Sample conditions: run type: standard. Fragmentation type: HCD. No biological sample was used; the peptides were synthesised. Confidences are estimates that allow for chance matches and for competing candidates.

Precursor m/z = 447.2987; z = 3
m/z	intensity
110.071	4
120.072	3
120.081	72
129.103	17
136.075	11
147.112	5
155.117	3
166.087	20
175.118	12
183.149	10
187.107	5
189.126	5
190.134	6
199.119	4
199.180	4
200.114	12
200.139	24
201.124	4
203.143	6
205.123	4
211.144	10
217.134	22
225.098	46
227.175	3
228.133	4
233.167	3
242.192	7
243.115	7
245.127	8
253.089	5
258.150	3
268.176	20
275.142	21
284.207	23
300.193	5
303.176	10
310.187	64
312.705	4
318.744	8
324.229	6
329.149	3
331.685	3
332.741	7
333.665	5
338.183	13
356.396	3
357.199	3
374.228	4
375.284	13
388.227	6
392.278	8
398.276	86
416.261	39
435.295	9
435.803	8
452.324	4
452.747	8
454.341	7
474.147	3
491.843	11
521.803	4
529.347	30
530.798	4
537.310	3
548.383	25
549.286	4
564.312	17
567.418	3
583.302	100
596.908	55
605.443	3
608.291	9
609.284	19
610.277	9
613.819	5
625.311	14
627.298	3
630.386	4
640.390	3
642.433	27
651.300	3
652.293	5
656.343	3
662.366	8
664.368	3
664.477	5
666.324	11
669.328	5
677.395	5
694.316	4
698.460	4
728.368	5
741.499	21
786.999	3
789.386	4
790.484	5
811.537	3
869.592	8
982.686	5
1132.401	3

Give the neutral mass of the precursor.
Take the m/z, subtract 1.00728, multiply what remains by 3, and you get 1338.874 Da.

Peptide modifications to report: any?
No, none to report.

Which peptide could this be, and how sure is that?
FPLLKVLILQR (0.99)

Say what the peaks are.
imm F 120.081
y_1+ 175.118
a_2+ 217.134
b_2+ 245.127
y_2+ 303.176
internal-PLL 324.229
y_10+++ 398.276
y_3+ 416.261
y_7++ 435.295
internal-PLLK 452.324
internal-LLKV 454.341
y_8++ 491.843
y_4+ 529.347
y_9++ 548.383
y_10++ 596.908
y_5+ 642.433
internal-PLLKVL 664.477
b_6+ 698.460
y_6+ 741.499
b_7+ 811.537
y_7+ 869.592
y_8+ 982.686